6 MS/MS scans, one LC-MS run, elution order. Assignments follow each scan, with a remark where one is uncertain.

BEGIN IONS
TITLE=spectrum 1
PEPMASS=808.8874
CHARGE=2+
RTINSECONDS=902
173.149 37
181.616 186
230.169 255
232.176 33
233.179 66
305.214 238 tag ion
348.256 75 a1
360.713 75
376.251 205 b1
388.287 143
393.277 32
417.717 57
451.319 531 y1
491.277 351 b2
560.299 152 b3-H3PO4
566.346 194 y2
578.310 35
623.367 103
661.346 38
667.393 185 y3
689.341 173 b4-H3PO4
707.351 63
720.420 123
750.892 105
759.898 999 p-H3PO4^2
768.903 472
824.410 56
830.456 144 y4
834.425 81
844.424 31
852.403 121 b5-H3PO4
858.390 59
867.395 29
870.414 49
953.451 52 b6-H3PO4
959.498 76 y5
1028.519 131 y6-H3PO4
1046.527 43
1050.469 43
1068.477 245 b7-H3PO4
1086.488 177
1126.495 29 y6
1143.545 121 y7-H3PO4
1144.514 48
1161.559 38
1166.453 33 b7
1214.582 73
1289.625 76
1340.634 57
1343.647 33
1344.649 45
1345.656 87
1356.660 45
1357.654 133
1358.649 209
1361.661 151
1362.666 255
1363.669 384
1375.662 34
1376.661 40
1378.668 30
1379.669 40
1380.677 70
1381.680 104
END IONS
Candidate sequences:
1. [TMTpro]-ADS[Phospho]EYTDK[TMTpro] - near certain, 99%

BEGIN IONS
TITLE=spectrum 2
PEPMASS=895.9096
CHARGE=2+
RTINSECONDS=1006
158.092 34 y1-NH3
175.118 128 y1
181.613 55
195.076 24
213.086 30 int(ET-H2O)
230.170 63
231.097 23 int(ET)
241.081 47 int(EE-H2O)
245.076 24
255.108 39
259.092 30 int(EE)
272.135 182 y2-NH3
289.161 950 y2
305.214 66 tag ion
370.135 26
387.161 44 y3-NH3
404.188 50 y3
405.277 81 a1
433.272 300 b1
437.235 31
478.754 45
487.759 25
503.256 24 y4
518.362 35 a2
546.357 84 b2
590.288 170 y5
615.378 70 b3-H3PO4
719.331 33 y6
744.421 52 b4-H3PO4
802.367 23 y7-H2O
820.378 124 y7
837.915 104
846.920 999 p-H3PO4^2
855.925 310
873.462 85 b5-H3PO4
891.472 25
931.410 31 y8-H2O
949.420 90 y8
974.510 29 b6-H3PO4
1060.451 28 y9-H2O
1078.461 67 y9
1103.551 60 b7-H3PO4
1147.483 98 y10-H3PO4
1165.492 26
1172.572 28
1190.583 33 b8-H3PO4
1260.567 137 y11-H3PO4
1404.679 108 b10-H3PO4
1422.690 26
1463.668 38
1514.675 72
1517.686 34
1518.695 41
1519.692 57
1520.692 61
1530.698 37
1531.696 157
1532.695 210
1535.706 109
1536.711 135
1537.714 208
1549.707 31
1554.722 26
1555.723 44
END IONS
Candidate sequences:
1. [TMTpro]-QIS[Phospho]EETESVDNR - near certain, 99%

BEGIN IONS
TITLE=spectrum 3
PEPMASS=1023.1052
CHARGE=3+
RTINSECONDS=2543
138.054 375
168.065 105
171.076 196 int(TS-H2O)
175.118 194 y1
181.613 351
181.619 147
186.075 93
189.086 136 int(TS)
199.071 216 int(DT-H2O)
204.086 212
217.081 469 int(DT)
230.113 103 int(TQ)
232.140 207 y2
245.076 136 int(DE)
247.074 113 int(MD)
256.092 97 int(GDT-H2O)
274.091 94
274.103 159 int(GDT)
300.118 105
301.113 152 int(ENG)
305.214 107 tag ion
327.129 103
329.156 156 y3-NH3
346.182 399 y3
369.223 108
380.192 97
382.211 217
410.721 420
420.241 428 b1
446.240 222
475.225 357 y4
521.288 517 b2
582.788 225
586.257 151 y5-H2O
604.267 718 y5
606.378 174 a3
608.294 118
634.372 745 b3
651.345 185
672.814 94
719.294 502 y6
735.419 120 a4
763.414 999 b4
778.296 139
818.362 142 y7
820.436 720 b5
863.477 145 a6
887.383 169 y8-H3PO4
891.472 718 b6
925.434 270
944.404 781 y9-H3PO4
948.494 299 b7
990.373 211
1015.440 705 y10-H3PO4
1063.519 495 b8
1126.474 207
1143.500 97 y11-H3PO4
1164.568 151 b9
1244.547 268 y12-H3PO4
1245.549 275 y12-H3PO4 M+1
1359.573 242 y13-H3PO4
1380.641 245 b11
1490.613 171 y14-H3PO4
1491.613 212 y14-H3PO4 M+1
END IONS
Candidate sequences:
1. [TMTpro]-DTLEGAGDTSEVMDTQAGS[Phospho]VDEENGR - near certain, 99%

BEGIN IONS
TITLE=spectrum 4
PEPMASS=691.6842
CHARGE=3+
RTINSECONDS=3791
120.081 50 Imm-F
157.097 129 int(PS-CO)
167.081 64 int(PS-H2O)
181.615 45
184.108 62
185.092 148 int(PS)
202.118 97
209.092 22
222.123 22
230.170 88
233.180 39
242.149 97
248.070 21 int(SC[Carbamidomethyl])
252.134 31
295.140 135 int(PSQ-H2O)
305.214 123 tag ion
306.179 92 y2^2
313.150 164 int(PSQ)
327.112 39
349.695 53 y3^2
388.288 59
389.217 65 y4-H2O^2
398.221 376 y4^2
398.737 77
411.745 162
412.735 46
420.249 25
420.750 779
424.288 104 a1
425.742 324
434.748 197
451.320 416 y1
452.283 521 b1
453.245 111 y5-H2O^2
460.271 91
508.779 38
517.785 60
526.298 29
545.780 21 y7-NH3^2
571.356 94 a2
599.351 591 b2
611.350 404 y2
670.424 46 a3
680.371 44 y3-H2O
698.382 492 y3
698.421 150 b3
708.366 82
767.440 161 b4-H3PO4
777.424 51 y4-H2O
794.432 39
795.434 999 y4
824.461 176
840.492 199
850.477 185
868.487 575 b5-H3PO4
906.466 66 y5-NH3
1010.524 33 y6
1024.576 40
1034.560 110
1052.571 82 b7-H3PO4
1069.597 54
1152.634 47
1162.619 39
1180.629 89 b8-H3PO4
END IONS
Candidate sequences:
1. [TMTpro]-FFVS[Phospho]TPSQPSC[Carbamidomethyl]K[TMTpro] - likely, 70%
2. [TMTpro]-FFVST[Phospho]PSQPSC[Carbamidomethyl]K[TMTpro] - long shot, 30%

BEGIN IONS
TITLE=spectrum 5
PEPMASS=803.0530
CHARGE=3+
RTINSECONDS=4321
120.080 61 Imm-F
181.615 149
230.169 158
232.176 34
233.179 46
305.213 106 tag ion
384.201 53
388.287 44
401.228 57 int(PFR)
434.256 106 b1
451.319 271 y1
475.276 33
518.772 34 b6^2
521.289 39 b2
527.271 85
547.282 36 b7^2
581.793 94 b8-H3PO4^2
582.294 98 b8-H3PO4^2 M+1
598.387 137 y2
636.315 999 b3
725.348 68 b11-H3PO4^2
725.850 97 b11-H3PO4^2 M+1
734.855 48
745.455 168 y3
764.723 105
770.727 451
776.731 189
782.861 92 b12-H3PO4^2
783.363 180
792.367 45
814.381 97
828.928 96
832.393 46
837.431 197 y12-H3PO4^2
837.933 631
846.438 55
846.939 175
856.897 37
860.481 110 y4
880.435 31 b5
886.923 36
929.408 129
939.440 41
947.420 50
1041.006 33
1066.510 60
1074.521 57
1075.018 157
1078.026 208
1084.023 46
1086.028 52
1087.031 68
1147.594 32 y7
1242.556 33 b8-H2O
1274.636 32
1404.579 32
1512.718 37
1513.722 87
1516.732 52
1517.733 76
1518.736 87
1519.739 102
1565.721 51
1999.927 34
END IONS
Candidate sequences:
1. [TMTpro]-ESDPFRGS[Phospho]ATDDFFK[TMTpro] - near certain, 99%

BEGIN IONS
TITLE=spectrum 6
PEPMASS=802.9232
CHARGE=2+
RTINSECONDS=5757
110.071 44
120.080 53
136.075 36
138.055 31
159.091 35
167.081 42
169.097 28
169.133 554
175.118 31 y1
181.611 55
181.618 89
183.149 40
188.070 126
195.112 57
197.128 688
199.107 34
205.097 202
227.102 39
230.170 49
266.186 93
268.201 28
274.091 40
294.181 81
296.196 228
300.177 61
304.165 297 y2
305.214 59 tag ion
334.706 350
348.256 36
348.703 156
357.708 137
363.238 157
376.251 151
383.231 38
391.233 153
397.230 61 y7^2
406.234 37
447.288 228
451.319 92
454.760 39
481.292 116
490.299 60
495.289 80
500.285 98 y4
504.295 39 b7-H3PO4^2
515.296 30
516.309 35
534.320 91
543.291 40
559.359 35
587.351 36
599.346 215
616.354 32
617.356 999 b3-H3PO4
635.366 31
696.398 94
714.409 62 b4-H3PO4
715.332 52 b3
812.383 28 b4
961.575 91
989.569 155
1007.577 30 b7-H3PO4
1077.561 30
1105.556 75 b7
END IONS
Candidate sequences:
1. [TMTpro]-RSS[Phospho]PVPPVPER - long shot, 30%
2. [TMTpro]-RS[Phospho]SPVPPVPER - long shot, 10%

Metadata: The biological material was derived from Homo sapiens. Sample details: strain: RPE1; material: cells; tmt mix: wild type and Cdh1 mutant, barasertib and untreated. Proteolysis was carried out with trypsin. Instrument: Orbitrap Eclipse; fragmentation: HCD.